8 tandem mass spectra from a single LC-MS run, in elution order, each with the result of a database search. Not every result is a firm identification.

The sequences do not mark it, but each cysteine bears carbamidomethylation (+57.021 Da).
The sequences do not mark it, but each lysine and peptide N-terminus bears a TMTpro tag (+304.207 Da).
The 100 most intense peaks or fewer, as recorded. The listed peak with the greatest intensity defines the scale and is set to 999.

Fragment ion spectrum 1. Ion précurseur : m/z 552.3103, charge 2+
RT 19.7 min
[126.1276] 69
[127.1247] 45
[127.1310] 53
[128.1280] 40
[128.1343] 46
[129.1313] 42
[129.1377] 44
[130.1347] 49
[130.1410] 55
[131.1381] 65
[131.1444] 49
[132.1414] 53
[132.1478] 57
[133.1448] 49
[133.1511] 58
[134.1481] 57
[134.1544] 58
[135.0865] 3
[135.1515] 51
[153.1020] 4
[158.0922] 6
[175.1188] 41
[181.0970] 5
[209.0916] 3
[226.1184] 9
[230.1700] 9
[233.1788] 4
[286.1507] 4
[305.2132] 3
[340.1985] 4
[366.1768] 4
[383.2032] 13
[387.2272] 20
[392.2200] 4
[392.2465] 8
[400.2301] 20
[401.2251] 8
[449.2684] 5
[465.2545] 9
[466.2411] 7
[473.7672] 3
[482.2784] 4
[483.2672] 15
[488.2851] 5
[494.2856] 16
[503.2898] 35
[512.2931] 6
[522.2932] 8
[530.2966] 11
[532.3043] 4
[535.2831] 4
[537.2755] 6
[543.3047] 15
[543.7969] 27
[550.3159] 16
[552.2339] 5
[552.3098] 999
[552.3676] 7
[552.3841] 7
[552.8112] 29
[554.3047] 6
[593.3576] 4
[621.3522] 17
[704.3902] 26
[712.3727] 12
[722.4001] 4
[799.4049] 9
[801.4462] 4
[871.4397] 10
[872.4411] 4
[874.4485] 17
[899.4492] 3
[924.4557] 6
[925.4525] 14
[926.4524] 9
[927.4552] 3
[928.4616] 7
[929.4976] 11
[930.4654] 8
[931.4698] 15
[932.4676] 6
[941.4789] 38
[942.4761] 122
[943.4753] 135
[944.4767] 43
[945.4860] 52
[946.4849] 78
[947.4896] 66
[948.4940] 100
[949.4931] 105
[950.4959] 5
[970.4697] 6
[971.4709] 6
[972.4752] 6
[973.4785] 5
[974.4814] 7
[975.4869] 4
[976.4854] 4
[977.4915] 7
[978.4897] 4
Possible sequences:
1. SGTAT[-18.0106]PQR | 90%
Peak labels: reporter (126.1276); reporter (127.1247); reporter (127.1310); reporter (128.1280); reporter (128.1343); reporter (129.1313); reporter (129.1377); reporter (130.1347); reporter (130.1410); reporter (131.1381); reporter (131.1444); reporter (132.1414); reporter (132.1478); reporter (133.1448); reporter (133.1511); reporter (134.1481); reporter (134.1544); reporter (135.1515); y1-NH3 (158.0922); y1 (175.1188); y2-NH3 (286.1507); intact tag (305.2132); y3-NH3 (383.2032); b1 (392.2465); y3 (400.2301); b2 (449.2684); y4-H2O (465.2545); y4-NH3 (466.2411); y4 (483.2672); b3-H2O (532.3043); y5-NH3 (537.2755); parent-H2O(2+) (543.3047); parent-NH3(2+) (543.7969); b3 (550.3159); parent(2+) (552.3098); parent(2+) isotope (552.8112); y5 (554.3047); a4 (593.3576); b4 (621.3522); b5 (704.3902); y7 (712.3727); b6 (801.4462); b7 (929.4976)

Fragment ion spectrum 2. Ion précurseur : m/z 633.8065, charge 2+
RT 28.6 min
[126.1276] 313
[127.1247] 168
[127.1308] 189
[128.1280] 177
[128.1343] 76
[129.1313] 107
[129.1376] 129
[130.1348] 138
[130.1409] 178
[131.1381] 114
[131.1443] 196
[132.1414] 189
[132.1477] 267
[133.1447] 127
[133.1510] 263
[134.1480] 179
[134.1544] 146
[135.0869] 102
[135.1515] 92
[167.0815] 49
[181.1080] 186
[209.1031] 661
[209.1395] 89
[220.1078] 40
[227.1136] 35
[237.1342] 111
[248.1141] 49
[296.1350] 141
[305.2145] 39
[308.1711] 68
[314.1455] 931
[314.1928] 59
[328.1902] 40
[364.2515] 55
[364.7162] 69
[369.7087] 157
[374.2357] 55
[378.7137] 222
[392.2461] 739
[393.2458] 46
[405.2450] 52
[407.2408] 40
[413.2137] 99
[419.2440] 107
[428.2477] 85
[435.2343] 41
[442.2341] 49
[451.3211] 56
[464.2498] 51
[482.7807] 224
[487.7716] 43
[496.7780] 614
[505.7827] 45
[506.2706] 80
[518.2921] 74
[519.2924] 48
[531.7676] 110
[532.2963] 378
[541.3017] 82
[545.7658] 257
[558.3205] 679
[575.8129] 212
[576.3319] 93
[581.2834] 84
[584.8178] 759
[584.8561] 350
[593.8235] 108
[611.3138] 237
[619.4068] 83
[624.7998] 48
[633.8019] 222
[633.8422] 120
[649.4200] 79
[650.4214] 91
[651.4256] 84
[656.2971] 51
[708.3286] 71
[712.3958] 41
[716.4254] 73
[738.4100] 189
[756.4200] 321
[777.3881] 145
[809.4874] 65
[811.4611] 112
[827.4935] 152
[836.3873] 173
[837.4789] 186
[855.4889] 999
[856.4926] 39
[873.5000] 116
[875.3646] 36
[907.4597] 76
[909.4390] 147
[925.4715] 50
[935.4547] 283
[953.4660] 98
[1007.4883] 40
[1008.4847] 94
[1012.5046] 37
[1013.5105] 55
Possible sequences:
1. SPS[+79.9663]PTVHAS | 99%
Peak labels: reporter (126.1276); reporter (127.1247); reporter (127.1308); reporter (128.1280); reporter (128.1343); reporter (129.1313); reporter (129.1376); reporter (130.1348); reporter (130.1409); reporter (131.1381); reporter (131.1443); reporter (132.1414); reporter (132.1477); reporter (133.1447); reporter (133.1510); reporter (134.1480); reporter (134.1544); reporter (135.1515); int HA-CO (181.1080); int HA (209.1031); int VH-CO (209.1395); int VH (237.1342); y3-H2O (296.1350); intact tag (305.2145); int VHA (308.1711); y3 (314.1455); a1 (364.2515); b1 (392.2461); b1 isotope (393.2458); y4 (413.2137); int PTVH (435.2343); b7-H3PO4(2+) (496.7780); int PTVHA (506.2706); b8-H3PO4(2+) (532.2963); b7(2+) (545.7658); b3-H3PO4 (558.3205); b8(2+) (581.2834); parent-H3PO4(2+) (584.8178); y6 (611.3138); parent-H2O(2+) (624.7998); parent(2+) (633.8019); b3 (656.2971); b5-H3PO4 (756.4200); y8-H3PO4 (777.3881); b5-H2O (836.3873); b6-H3PO4 (855.4889); b6-H3PO4 isotope (856.4926); y8 (875.3646); a6 (925.4715); b6-H2O (935.4547); b6 (953.4660)

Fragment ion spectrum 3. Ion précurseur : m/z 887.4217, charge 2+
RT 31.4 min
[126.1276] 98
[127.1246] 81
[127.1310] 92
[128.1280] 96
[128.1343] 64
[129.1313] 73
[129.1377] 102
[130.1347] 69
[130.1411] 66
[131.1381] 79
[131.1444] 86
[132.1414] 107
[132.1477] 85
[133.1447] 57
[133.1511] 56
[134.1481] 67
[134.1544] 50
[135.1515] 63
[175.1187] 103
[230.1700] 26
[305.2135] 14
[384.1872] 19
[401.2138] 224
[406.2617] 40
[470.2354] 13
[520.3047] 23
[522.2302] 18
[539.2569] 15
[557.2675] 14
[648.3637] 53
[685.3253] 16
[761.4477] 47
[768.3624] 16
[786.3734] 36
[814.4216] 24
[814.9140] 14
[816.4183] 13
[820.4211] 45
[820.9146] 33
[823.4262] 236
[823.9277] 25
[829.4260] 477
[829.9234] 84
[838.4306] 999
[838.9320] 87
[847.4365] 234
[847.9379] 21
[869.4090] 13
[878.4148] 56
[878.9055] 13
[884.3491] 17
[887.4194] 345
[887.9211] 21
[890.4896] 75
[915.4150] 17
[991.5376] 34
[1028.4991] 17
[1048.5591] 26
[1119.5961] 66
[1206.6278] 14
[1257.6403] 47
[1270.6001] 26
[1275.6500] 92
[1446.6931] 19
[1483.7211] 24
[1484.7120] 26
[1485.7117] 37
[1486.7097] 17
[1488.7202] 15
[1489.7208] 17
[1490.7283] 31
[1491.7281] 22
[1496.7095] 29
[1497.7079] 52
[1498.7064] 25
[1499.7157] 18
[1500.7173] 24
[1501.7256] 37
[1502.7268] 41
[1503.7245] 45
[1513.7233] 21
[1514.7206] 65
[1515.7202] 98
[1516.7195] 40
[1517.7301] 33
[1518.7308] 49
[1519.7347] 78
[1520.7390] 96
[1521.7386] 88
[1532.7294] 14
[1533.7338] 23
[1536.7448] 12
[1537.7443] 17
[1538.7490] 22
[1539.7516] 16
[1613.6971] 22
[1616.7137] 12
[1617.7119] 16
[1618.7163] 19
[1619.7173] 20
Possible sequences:
1. TNQLETGASS[+79.9663]PER | 99%
Peak labels: reporter (126.1276); reporter (127.1246); reporter (127.1310); reporter (128.1280); reporter (128.1343); reporter (129.1313); reporter (129.1377); reporter (130.1347); reporter (130.1411); reporter (131.1381); reporter (131.1444); reporter (132.1414); reporter (132.1477); reporter (133.1447); reporter (133.1511); reporter (134.1481); reporter (134.1544); reporter (135.1515); y1 (175.1187); intact tag (305.2135); y3-NH3 (384.1872); y3 (401.2138); b1 (406.2617); y4-H3PO4 (470.2354); b2 (520.3047); y5-H3PO4 (557.2675); b3 (648.3637); y7-H3PO4 (685.3253); b4 (761.4477); y8-H3PO4 (786.3734); parent-H3PO4(2+) (838.4306); parent-H3PO4(2+) isotope (838.9320); parent-H2O(2+) (878.4148); parent-NH3(2+) (878.9055); y8 (884.3491); parent(2+) (887.4194); parent(2+) isotope (887.9211); b5 (890.4896); y9-H3PO4 (915.4150); b6 (991.5376); y10-H3PO4 (1028.4991); b7 (1048.5591); b8 (1119.5961); b9 (1206.6278); y12-H3PO4 (1270.6001); b10-H3PO4 (1275.6500)

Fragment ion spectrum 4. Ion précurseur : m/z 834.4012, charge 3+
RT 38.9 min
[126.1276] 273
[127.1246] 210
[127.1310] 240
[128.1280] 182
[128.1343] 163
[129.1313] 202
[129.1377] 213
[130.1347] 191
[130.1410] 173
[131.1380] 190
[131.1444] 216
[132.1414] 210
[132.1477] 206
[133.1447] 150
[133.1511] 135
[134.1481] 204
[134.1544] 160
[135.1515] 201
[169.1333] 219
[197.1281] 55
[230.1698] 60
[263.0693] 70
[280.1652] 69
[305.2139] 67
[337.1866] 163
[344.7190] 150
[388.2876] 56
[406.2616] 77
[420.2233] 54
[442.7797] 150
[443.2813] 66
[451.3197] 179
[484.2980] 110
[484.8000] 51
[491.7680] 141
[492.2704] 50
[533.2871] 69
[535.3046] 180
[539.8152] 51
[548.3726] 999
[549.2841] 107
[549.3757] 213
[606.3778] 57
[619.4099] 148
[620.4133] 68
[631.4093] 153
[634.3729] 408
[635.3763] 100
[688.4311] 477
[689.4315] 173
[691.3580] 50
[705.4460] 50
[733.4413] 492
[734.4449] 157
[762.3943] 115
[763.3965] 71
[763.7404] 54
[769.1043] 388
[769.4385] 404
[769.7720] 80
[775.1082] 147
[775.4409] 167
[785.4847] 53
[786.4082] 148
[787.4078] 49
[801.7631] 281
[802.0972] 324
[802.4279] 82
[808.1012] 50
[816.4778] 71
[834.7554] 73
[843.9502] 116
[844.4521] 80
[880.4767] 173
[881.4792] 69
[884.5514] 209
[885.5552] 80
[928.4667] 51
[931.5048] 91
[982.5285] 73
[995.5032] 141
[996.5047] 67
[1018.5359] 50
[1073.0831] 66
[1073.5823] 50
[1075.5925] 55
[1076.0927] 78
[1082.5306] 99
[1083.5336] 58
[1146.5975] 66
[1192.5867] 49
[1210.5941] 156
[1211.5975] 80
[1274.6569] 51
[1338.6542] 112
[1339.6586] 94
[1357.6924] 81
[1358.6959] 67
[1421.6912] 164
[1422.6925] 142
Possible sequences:
1. TEVVM[+15.9949]N[+0.9840]S[+79.9663]QQTPVGT[+79.9663]PK | 90%
Peak labels: reporter (126.1276); reporter (127.1246); reporter (127.1310); reporter (128.1280); reporter (128.1343); reporter (129.1313); reporter (129.1377); reporter (130.1347); reporter (130.1410); reporter (131.1380); reporter (131.1444); reporter (132.1414); reporter (132.1477); reporter (133.1447); reporter (133.1511); reporter (134.1481); reporter (134.1544); reporter (135.1515); int PV-CO (169.1333); int PV (197.1281); int M[+15.9949]N[+0.9840] (263.0693); intact tag (305.2139); y4-H3PO4(2+) (344.7190); b1 (406.2616); y6-H3PO4(2+) (442.7797); y6-H3PO4(2+) isotope (443.2813); y1 (451.3197); y6(2+) (491.7680); y6(2+) isotope (492.2704); y7-H2O(2+) (533.2871); b2 (535.3046); y2 (548.3726); y2 isotope (549.3757); a3 (606.3778); y3-H3PO4 (631.4093); b3 (634.3729); b3 isotope (635.3763); y4-H3PO4 (688.4311); y4-H3PO4 isotope (689.4315); a4 (705.4460); b4 (733.4413); b4 isotope (734.4449); y4 (786.4082); y4 isotope (787.4078); b5-CH4SO (816.4778); b5 (880.4767); b5 isotope (881.4792); y6-H3PO4 (884.5514); y6-H3PO4 isotope (885.5552); b6-CH4SO (931.5048); y6 (982.5285); b6 (995.5032); b6 isotope (996.5047); b8-H3PO4 (1192.5867); b10-H3PO4 (1421.6912); b10-H3PO4 isotope (1422.6925)

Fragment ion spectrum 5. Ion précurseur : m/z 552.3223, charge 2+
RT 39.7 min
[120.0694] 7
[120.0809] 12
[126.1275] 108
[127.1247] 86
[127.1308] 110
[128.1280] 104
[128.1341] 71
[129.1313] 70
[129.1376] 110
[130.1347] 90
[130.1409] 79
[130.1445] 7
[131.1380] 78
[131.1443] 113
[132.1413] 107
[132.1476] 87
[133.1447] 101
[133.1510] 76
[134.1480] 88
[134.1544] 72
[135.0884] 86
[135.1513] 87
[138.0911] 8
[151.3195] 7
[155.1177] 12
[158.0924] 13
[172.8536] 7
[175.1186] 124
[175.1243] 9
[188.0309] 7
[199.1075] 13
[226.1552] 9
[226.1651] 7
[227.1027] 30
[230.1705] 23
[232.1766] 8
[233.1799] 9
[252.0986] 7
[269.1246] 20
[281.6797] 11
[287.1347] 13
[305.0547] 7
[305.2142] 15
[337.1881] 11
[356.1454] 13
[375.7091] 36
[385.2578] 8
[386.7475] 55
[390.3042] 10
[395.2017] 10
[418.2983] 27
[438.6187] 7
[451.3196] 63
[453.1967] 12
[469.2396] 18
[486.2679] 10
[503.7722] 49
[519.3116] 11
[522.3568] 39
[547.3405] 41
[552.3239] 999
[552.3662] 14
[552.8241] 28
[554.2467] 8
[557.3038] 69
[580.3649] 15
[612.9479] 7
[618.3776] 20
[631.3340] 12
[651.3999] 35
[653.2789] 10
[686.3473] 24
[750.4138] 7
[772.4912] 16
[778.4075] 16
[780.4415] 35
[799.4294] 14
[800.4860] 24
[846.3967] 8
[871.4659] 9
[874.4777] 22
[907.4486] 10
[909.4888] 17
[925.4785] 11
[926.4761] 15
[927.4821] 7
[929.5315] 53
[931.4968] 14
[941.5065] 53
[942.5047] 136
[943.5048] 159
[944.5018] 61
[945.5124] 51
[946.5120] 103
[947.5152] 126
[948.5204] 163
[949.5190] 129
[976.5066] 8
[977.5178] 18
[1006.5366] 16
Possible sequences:
1. LEAS[-18.0106]IER | 75%
2. IEAS[-18.0106]LER | 10%
The sequence fits with Ile and with Leu.
Peak labels (top candidate): reporter (126.1275); reporter (127.1247); reporter (127.1308); reporter (128.1280); reporter (128.1341); reporter (129.1313); reporter (129.1376); reporter (130.1347); reporter (130.1409); reporter (130.1445); reporter (131.1380); reporter (131.1443); reporter (132.1413); reporter (132.1476); reporter (133.1447); reporter (133.1510); reporter (134.1480); reporter (134.1544); reporter (135.1513); y1-NH3 (158.0924); y1 (175.1186); y2-NH3 (287.1347); intact tag (305.2142); a1 (390.3042); b1 (418.2983); y4-NH3 (469.2396); y4 (486.2679); b2 (547.3405); parent(2+) (552.3239); parent(2+) isotope (552.8241); y5 (557.3038); b3 (618.3776); y6 (686.3473); a5 (772.4912); b5 (800.4860); b6 (929.5315)

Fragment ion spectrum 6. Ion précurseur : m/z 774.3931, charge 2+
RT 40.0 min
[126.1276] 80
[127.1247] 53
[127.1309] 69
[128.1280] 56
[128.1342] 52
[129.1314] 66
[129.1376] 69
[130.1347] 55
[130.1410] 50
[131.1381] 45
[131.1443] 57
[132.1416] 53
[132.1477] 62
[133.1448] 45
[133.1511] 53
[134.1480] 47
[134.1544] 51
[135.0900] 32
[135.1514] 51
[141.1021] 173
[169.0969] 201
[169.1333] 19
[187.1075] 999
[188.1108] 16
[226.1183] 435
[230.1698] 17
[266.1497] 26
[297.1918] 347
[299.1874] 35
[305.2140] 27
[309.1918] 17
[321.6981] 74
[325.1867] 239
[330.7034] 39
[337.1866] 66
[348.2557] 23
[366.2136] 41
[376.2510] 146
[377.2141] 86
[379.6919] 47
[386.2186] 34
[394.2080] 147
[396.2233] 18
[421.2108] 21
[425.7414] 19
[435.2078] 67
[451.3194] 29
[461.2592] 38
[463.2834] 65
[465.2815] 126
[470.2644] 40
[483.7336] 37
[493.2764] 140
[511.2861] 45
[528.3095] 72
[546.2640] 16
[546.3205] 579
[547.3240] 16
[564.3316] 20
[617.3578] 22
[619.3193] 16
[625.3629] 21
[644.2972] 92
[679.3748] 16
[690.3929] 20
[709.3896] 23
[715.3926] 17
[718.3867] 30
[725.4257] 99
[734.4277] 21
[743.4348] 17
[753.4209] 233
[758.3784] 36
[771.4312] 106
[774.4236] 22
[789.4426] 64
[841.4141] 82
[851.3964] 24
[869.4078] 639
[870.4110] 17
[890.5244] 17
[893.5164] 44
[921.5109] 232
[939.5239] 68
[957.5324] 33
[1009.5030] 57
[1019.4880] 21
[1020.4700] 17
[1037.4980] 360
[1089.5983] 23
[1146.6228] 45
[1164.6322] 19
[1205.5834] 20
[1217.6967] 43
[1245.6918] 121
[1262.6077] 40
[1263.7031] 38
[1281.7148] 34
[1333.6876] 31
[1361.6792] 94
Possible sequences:
1. AST[+79.9663]PQPAPAGVPA | 98%
Peak labels: reporter (126.1276); reporter (127.1247); reporter (127.1309); reporter (128.1280); reporter (128.1342); reporter (129.1314); reporter (129.1376); reporter (130.1347); reporter (130.1410); reporter (131.1381); reporter (131.1443); reporter (132.1416); reporter (132.1477); reporter (133.1448); reporter (133.1511); reporter (134.1480); reporter (134.1544); reporter (135.1514); y2-H2O (169.0969); y2 (187.1075); y2 isotope (188.1108); int PQ (226.1183); int PAP (266.1497); intact tag (305.2140); y4-H2O (325.1867); int PAPA (337.1866); a1 (348.2557); b1 (376.2510); int PQPA (394.2080); b2 (463.2834); int PAPAGV (493.2764); y6 (511.2861); b3-H3PO4 (546.3205); b3-H3PO4 isotope (547.3240); b3 (644.2972); y8 (679.3748); b5-H3PO4 (771.4312); a5 (841.4141); b5-H2O (851.3964); b5 (869.4078); b5 isotope (870.4110); b7-H3PO4 (939.5239); a7 (1009.5030); b7-H2O (1019.4880); b7-NH3 (1020.4700); b7 (1037.4980); b10-H3PO4 (1164.6322); b9 (1205.5834); b10 (1262.6077); b11-H3PO4 (1263.7031); a11 (1333.6876); b11 (1361.6792)

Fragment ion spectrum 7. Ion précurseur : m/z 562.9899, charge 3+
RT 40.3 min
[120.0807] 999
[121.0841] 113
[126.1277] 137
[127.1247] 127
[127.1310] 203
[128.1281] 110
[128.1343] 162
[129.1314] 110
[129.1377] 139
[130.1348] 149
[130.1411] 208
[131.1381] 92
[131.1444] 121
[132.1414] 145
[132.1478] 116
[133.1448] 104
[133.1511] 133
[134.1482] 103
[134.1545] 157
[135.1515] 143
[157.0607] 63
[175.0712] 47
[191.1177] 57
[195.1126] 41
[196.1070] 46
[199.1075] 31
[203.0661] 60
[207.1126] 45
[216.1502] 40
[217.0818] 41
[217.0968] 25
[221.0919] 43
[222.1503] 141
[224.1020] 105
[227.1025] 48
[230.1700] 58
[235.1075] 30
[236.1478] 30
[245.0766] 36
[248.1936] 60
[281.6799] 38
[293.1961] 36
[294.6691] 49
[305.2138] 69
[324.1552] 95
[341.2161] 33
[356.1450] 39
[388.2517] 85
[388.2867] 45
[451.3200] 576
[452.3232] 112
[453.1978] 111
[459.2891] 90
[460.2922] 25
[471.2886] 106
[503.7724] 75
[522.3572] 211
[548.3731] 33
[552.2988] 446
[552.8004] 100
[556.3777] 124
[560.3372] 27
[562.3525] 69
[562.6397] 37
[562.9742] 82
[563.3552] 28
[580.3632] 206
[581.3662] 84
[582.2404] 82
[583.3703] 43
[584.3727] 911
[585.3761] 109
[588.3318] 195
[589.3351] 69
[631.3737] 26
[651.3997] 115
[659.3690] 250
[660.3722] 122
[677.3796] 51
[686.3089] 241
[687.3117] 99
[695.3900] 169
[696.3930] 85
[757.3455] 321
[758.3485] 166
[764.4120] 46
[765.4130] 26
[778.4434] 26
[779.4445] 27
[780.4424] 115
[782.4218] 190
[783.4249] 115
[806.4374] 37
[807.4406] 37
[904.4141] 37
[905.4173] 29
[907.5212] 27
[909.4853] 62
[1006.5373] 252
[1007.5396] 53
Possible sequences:
1. S[-18.0106]PLPPEEEAK | 85%
Peak labels: reporter (126.1277); reporter (127.1247); reporter (127.1310); reporter (128.1281); reporter (128.1343); reporter (129.1314); reporter (129.1377); reporter (130.1348); reporter (130.1411); reporter (131.1381); reporter (131.1444); reporter (132.1414); reporter (132.1478); reporter (133.1448); reporter (133.1511); reporter (134.1482); reporter (134.1545); reporter (135.1515); intact tag (305.2138); int PPE (324.1552); int PEE (356.1450); y1 (451.3200); y1 isotope (452.3232); int PPEE (453.1978); b2 (471.2886); y6(2+) (503.7724); y2 (522.3572); y7(2+) (552.2988); y7(2+) isotope (552.8004); a3 (556.3777); int PPEEE (582.2404); b3 (584.3727); b3 isotope (585.3761); y3 (651.3997); y4 (780.4424); b6 (907.5212); y5 (909.4853); y6 (1006.5373); y6 isotope (1007.5396)

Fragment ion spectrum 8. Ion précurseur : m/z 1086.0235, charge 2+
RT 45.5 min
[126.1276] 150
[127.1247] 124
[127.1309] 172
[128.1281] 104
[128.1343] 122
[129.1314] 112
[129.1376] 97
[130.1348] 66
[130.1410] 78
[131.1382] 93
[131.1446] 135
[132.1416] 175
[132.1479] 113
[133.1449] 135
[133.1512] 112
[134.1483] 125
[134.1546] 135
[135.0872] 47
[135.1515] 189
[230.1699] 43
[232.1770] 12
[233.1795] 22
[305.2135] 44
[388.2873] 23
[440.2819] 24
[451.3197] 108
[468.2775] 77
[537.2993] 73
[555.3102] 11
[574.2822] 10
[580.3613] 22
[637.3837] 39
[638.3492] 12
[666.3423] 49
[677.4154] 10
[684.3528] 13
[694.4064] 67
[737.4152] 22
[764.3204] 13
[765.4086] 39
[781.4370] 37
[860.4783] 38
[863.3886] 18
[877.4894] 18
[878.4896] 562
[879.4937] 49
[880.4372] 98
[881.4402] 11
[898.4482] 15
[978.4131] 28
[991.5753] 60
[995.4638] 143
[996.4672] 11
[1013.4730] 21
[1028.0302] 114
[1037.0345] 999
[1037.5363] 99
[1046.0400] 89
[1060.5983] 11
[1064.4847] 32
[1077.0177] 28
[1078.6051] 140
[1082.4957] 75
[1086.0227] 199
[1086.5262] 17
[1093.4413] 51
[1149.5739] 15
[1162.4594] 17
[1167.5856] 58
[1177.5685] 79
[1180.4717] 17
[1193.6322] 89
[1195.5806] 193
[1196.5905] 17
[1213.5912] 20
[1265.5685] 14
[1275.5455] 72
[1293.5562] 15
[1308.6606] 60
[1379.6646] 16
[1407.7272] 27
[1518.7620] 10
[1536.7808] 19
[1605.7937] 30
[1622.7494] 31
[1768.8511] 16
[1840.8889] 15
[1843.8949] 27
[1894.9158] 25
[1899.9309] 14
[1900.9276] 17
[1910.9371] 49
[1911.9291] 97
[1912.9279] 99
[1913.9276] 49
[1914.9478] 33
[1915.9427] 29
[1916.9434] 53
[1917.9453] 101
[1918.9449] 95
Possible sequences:
1. YS[+79.9663]EVDDSLPSGGEK | 99%
Peak labels: reporter (126.1276); reporter (127.1247); reporter (127.1309); reporter (128.1281); reporter (128.1343); reporter (129.1314); reporter (129.1376); reporter (130.1348); reporter (130.1410); reporter (131.1382); reporter (131.1446); reporter (132.1416); reporter (132.1479); reporter (133.1449); reporter (133.1512); reporter (134.1483); reporter (134.1546); reporter (135.1515); intact tag (305.2135); a1 (440.2819); y1 (451.3197); b1 (468.2775); b2-H3PO4 (537.2993); y2 (580.3613); y3 (637.3837); b3-H3PO4 (666.3423); y4 (694.4064); b3 (764.3204); b4-H3PO4 (765.4086); y5 (781.4370); y6-H2O (860.4783); b4 (863.3886); y6 (878.4896); y6 isotope (879.4937); b5-H3PO4 (880.4372); b5-H3PO4 isotope (881.4402); b5 (978.4131); y7 (991.5753); b6-H3PO4 (995.4638); b6-H3PO4 isotope (996.4672); parent-H3PO4(2+) (1037.0345); parent-H3PO4(2+) isotope (1037.5363); y8-H2O (1060.5983); parent-H2O(2+) (1077.0177); y8 (1078.6051); b7-H3PO4 (1082.4957); parent(2+) (1086.0227); parent(2+) isotope (1086.5262); b6 (1093.4413); b7-H2O (1162.4594); b7 (1180.4717); y9 (1193.6322); b8-H3PO4 (1195.5806); b8-H3PO4 isotope (1196.5905); a8 (1265.5685); b8-H2O (1275.5455); b8 (1293.5562); y10 (1308.6606); b10-H3PO4 (1379.6646); y11 (1407.7272); y12-H2O (1518.7620); y12 (1536.7808); y13-H3PO4 (1605.7937); b13-H3PO4 (1622.7494)

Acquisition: The specimen is from Homo sapiens. Sample conditions: run type: fraction series; extract: Fe-NTA phosphopeptide enrichment; fraction: 19. Cleavage enzyme: trypsin. Setup: Orbitrap Ascend, HCD.